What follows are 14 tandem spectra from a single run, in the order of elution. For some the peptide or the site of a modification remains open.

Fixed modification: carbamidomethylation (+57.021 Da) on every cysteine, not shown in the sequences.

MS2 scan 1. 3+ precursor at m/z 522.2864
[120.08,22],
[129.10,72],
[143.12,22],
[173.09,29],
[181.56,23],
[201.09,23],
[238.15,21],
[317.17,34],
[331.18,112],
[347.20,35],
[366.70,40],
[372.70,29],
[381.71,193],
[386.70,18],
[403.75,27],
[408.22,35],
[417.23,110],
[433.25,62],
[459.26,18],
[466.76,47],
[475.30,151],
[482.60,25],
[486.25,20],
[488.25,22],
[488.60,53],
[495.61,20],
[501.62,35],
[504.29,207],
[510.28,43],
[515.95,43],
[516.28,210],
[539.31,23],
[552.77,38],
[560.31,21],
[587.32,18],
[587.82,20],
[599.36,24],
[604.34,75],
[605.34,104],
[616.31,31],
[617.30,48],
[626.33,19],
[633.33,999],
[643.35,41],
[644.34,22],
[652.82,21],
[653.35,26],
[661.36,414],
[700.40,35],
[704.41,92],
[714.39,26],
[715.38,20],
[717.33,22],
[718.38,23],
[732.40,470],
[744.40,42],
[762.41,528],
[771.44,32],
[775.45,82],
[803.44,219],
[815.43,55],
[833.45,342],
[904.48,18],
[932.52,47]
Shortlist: {"RYLAEVATGEKRAT": "90%"}
Peak annotations: 347.20: y3 | 475.30: y4 | 238.15: y4^2 | 604.34: y5 | 661.36: y6 | 331.18: y6^2 | 762.41: y7 | 381.71: y7^2 | 833.45: y8 | 417.23: y8^2 | 932.52: y9 | 466.76: y9^2 | 433.25: b3 | 504.29: b4 | 633.33: b5 | 317.17: b5^2 | 732.40: b6 | 366.70: b6^2 | 803.44: b7 | 904.48: b8 | 173.09: y2-18 | 643.35: y6-18 | 744.40: y7-18 | 372.70: y7-18^2 | 815.43: y8-18 | 408.22: y8-18^2 | 616.31: b5-17 | 714.39: b6-18 | 715.38: b6-17 | 605.34: a5 | 704.41: a6 | 775.45: a7 | 516.28: p-18^3 | 201.09: int AE

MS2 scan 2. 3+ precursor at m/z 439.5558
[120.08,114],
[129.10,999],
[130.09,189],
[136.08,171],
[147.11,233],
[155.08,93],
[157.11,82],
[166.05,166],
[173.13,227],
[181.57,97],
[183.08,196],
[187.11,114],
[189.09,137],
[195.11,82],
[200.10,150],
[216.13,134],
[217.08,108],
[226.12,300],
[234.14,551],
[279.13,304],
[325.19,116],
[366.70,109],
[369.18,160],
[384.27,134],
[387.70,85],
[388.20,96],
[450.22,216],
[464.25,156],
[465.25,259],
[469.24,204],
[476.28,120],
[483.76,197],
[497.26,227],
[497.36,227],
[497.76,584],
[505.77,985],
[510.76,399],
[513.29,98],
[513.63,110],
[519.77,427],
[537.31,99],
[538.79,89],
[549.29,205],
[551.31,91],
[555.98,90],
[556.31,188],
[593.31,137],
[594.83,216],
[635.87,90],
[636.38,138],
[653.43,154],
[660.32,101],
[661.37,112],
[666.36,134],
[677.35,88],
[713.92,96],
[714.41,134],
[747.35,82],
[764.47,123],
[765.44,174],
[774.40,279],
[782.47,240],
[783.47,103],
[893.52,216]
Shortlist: {"RHLADRMGTPY": "90%"}
Peak annotations: 279.13: y2 | 593.31: b5 | 469.24: b8^2 | 519.77: b9^2 | 366.70: b6-17^2 | 510.76: b9-18^2 | 136.08: imm(Y)

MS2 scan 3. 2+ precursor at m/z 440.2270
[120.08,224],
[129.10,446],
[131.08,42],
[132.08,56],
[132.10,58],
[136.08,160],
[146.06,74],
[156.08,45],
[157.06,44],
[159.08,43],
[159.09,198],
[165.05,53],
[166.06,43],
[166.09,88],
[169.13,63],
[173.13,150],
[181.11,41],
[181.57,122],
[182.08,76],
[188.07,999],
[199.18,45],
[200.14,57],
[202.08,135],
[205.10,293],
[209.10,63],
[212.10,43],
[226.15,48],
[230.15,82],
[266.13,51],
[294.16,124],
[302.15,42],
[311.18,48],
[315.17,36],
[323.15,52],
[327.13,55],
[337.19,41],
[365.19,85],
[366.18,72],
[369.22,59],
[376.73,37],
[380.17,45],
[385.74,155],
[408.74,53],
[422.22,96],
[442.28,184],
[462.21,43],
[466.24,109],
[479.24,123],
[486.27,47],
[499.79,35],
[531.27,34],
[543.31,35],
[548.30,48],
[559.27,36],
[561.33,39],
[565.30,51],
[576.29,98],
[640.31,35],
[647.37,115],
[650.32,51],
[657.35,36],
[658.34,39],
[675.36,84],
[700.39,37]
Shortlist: {"VGHQGPVW": "85%"}
Peak annotations: 205.10: y1 | 294.16: b3 | 422.22: b4 | 479.24: b5 | 576.29: b6 | 675.36: b7 | 462.21: b5-17 | 559.27: b6-17 | 657.35: b7-18 | 658.34: b7-17 | 129.10: a2 | 548.30: a6 | 647.37: a7 | 323.15: int GHQ | 380.17: int GHQG | 159.09: imm(W)

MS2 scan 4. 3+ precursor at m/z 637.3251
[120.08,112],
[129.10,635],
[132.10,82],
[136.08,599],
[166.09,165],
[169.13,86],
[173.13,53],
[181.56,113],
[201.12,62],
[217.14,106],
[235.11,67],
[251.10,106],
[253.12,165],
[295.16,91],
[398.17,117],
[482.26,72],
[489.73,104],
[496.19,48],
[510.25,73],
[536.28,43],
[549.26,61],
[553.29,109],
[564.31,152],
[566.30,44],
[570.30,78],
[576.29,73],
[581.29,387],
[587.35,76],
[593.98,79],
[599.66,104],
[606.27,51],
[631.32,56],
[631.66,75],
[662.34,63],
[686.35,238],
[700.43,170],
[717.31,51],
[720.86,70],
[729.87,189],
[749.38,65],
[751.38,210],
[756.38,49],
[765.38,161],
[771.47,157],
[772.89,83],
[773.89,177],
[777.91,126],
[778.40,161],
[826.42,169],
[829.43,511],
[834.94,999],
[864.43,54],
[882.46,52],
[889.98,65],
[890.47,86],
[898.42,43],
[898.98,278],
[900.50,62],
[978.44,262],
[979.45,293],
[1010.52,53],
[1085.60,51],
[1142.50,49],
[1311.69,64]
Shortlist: {"ISLGTDRRLDEDSAKSF": "99%"}
Peak annotations: 166.09: y1 | 253.12: y2 | 662.34: y11^2 | 201.12: b2 | 564.31: b10^2 | 686.35: b12^2 | 729.87: b13^2 | 765.38: b14^2 | 829.43: b15^2 | 235.11: y2-18 | 720.86: b13-18^2 | 756.38: b14-18^2 | 864.43: b16-17^2 | 173.13: a2 | 631.32: p-18^3 | 120.08: imm(F)
Probably mixed in: LMQHAPANDYL (2+), giving 132.10: y1 | 295.16: y2 | 510.25: b4 | 581.29: b5 | 749.38: b7 | 978.44: b9

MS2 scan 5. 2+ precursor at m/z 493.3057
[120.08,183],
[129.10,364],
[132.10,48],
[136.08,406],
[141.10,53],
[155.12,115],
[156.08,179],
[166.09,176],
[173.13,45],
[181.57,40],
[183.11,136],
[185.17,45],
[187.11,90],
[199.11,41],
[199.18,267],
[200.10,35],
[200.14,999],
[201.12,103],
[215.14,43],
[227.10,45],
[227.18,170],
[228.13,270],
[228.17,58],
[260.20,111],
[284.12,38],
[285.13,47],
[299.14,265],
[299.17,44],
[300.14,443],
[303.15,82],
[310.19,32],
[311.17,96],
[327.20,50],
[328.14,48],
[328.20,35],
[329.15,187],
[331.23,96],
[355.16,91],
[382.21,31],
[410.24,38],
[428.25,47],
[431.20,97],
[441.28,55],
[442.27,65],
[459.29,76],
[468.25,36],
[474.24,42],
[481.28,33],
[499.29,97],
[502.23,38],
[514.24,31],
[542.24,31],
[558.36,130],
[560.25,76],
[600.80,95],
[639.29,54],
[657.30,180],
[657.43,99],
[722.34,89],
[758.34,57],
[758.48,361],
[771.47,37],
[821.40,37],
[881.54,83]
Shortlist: {"NITVVQAKL": "99%"}
Peak annotations: 132.10: y1 | 260.20: y2 | 331.23: y3 | 459.29: y4 | 558.36: y5 | 657.43: y6 | 758.48: y7 | 228.13: b2 | 428.25: b4 | 441.28: y4-18 | 442.27: y4-17 | 311.17: b3-18 | 410.24: b4-18 | 200.14: a2 | 299.17: int VQA | 327.20: int VVQ | 328.20: int QAK

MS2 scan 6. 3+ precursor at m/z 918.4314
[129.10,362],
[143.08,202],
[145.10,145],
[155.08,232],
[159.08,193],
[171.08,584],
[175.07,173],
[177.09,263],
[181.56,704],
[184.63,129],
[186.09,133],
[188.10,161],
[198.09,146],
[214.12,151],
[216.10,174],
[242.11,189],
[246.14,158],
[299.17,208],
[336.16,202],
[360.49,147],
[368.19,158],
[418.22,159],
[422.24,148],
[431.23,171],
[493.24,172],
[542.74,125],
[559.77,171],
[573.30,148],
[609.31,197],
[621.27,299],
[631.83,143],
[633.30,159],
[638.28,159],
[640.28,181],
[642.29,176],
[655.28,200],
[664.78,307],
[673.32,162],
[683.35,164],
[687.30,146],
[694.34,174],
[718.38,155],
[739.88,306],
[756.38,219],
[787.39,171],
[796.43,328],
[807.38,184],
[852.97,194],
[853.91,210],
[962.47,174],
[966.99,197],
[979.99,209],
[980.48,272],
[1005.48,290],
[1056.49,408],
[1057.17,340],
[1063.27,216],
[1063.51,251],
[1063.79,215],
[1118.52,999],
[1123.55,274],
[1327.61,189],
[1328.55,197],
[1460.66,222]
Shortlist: unidentified

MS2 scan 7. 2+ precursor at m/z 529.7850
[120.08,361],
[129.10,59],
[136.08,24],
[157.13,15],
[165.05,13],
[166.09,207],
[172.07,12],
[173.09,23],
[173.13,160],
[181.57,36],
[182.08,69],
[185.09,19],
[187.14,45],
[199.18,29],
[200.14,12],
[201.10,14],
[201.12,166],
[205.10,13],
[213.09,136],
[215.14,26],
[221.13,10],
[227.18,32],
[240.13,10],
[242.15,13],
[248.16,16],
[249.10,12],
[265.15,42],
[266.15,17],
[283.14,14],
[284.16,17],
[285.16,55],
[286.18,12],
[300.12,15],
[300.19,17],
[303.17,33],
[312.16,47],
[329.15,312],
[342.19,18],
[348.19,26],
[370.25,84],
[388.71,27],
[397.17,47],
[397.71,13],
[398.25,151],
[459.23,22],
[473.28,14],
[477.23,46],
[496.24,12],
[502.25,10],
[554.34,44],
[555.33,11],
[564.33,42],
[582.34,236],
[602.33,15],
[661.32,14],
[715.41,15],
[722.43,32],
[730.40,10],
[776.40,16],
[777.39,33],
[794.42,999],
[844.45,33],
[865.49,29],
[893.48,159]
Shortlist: {"RQIPSPDVF": "90%"}
Peak annotations: 166.09: y1 | 265.15: y2 | 477.23: y4 | 661.32: y6 | 398.25: b3 | 248.16: b4^2 | 582.34: b5 | 794.42: b7 | 397.71: b7^2 | 893.48: b8 | 459.23: y4-18 | 564.33: b5-18 | 777.39: b7-17 | 388.71: b7-18^2 | 370.25: a3 | 554.34: a5 | 865.49: a8 | 185.09: int PS | 213.09: int PD | 242.15: int QI | 300.12: int SPD | 312.16: int PDV | 397.17: int PSPD | 496.24: int PSPDV | 120.08: imm(F)

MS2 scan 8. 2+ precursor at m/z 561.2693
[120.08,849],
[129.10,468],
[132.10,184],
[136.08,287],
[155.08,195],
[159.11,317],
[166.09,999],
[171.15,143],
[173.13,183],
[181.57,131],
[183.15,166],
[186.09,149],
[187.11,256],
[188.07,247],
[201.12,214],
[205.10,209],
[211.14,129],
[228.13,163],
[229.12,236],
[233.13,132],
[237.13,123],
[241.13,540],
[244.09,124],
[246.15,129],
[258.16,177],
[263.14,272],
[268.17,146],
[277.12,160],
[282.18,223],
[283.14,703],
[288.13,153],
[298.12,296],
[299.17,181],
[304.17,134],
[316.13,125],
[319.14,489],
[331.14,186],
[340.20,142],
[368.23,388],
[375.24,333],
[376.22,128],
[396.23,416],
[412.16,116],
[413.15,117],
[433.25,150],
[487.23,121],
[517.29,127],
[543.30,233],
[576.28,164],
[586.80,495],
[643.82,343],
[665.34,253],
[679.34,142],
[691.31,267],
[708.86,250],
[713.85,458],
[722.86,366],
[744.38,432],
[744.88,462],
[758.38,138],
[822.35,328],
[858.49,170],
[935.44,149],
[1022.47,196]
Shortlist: {"VSLMDGTVHY": "99%"}
Peak annotations: 319.14: y2 | 576.28: y5 | 691.31: y6 | 822.35: y7 | 935.44: y8 | 1022.47: y9 | 187.11: b2 | 282.18: b3-18 | 159.11: a2 | 136.08: imm(Y)

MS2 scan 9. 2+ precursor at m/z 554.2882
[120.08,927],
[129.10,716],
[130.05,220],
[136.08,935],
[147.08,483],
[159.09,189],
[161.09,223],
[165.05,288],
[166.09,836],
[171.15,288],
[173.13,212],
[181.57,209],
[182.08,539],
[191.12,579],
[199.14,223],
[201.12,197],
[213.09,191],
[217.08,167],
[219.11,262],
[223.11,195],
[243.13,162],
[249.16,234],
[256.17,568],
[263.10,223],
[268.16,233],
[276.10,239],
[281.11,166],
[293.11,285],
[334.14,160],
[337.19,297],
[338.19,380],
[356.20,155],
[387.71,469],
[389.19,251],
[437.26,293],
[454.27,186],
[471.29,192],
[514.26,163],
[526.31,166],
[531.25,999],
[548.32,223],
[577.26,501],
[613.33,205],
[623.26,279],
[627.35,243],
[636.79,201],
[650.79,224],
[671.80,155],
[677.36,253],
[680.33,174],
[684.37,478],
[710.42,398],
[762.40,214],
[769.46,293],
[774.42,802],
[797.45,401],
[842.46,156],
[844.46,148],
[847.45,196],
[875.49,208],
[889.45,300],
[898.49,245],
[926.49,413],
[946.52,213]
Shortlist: {"REVLEGLEY": "85%", "LREDAVLEY": "10%"}
Peak annotations under the best match: 182.08: y1 | 627.35: b5 | 684.37: b6 | 797.45: b7 | 926.49: b8 | 293.11: y2-18 | 769.46: a7 | 136.08: imm(Y)

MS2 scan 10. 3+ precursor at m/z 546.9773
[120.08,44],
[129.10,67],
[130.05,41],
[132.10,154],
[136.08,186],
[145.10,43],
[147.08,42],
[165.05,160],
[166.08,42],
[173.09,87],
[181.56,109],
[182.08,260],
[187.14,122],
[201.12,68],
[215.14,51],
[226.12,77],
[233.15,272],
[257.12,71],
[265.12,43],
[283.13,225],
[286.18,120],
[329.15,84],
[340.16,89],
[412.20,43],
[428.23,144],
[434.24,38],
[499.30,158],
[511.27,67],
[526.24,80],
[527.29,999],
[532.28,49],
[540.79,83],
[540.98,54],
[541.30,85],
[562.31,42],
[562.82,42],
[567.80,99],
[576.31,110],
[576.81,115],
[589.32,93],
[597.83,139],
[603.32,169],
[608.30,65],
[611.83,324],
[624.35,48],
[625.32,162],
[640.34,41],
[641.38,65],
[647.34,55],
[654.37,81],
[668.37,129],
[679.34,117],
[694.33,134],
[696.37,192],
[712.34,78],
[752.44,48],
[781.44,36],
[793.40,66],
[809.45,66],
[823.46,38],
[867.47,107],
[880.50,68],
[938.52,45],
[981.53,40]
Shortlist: no confident match

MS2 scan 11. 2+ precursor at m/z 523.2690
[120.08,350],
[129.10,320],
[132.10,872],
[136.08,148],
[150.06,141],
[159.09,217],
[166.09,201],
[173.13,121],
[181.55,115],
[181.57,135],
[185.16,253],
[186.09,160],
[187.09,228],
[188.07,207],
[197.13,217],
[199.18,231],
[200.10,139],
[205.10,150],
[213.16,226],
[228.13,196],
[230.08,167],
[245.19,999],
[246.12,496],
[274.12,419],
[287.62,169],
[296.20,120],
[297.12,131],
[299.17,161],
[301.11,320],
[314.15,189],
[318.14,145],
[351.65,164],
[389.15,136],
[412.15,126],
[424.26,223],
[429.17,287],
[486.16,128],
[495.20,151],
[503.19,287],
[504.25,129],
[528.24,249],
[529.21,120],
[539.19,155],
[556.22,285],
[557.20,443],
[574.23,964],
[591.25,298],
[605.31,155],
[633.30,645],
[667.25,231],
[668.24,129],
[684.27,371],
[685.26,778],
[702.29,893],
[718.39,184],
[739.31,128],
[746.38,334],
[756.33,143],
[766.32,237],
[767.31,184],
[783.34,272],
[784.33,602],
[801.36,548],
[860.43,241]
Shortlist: {"SWDNAQVIL": "50%", "SWDNAQVLL": "50%"}
Peak annotations under the best match: 132.10: y1 | 245.19: y2 | 274.12: b2 | 389.15: b3 | 503.19: b4 | 574.23: b5 | 702.29: b6 | 801.36: b7 | 486.16: b4-17 | 556.22: b5-18 | 557.20: b5-17 | 684.27: b6-18 | 685.26: b6-17 | 783.34: b7-18 | 784.33: b7-17 | 246.12: a2 | 185.16: int VI-28 | 186.09: int NA | 200.10: int AQ | 213.16: int VI | 228.13: int QV | 230.08: int DN | 299.17: int AQV | 301.11: int DNA | 314.15: int NAQ | 429.17: int DNAQ | 159.09: imm(W)

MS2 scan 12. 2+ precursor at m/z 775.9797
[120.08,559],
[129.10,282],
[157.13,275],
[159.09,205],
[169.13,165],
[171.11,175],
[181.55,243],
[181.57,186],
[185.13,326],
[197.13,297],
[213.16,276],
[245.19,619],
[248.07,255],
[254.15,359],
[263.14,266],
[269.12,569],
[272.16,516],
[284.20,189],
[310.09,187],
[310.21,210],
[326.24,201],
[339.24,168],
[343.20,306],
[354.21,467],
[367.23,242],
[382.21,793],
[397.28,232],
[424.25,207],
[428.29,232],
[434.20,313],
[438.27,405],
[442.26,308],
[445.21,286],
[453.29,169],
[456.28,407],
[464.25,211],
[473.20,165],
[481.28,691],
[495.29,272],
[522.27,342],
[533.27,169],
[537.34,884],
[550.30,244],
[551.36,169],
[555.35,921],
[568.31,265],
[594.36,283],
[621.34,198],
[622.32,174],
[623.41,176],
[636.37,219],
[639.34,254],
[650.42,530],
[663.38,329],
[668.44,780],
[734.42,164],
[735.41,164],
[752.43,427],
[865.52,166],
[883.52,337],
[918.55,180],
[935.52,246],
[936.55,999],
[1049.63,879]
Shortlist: {"LGTLAVLPGNIVSALL": "99%"}
Peak annotations: 245.19: y2 | 883.52: y9 | 171.11: b2 | 272.16: b3 | 456.28: b5 | 555.35: b6 | 668.44: b7 | 936.55: b10 | 1049.63: b11 | 865.52: y9-18 | 254.15: b3-18 | 367.23: b4-18 | 438.27: b5-18 | 537.34: b6-18 | 650.42: b7-18 | 428.29: a5 | 269.12: int PGN | 284.20: int LAV | 310.21: int VLP | 343.20: int GTLA | 382.21: int LPGN | 397.28: int LAVL | 481.28: int PGNIV | 568.31: int PGNIVS

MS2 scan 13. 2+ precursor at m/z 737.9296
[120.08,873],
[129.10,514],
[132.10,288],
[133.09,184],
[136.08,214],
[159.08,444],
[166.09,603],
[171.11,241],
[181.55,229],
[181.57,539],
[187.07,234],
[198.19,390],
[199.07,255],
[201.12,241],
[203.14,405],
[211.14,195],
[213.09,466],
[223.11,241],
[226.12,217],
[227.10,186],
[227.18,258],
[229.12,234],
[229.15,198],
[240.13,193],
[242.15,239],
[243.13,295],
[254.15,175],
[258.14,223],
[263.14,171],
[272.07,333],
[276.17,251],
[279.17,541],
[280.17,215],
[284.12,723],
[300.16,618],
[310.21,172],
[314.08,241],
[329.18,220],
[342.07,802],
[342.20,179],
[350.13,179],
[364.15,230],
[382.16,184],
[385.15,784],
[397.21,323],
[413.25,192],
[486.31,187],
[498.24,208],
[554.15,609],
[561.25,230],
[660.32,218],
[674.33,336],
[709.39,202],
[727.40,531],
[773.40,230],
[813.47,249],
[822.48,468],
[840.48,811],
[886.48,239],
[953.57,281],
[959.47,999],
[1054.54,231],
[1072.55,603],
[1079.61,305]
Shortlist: {"IGSLAVADLLGSVIF": "98%"}
Peak annotations: 166.09: y1 | 279.17: y2 | 171.11: b2 | 258.14: b3 | 727.40: b8 | 840.48: b9 | 953.57: b10 | 240.13: b3-18 | 709.39: b8-18 | 822.48: b9-18 | 1079.61: b12-18 | 242.15: int AVA | 300.16: int ADL | 329.18: int GSLA | 342.20: int DLL | 120.08: imm(F)

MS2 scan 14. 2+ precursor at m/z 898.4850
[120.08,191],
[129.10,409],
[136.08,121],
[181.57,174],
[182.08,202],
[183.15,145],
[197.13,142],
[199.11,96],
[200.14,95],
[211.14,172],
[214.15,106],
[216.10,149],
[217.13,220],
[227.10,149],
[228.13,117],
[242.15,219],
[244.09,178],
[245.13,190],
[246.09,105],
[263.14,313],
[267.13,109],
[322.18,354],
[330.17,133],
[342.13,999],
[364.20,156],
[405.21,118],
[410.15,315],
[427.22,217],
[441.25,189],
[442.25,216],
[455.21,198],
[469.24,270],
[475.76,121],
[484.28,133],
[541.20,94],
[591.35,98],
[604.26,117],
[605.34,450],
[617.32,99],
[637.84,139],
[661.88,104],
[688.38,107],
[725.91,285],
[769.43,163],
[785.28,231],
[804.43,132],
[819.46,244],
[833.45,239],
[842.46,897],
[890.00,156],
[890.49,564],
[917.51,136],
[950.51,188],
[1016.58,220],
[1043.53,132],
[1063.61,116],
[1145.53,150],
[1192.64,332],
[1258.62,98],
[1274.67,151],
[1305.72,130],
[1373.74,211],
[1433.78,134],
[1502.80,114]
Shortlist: {"KSKIMSELVSNGVQIY": "90%"}
Peak annotations: 182.08: y1 | 804.43: b7 | 917.51: b8 | 1016.58: b9 | 1274.67: b12 | 637.84: b12^2 | 1373.74: b13 | 405.21: y3-18 | 199.11: b2-17 | 136.08: imm(Y)

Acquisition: organism=Homo sapiens. Proteolysis: chymotrypsin. The fragmentation method was HCD, and the measurements were made on Orbitrap Eclipse.